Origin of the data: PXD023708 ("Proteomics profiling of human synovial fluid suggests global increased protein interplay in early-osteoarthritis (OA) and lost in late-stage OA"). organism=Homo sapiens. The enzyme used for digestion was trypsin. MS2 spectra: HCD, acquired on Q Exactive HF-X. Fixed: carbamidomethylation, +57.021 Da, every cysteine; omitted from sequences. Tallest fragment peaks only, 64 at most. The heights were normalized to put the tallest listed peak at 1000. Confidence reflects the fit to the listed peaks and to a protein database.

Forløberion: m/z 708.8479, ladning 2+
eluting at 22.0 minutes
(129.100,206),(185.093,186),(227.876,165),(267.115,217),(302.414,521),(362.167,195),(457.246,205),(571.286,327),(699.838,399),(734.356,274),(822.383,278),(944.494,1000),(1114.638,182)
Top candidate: QTDQPIYNPGQR
Posterior probability: 90%
Mods: none; Precursor mass error: +1.3 ppm; Matched intensity: 53%; Backbone bonds with an ion: 4 of 11; Precursor neutral mass: 1415.681 Da; Cleavage: one end was not made by the enzyme
Interpreted peaks: 457.246 y4, 571.286 y5, 734.356 y6, 944.494 y8, 699.838 precursor-18^2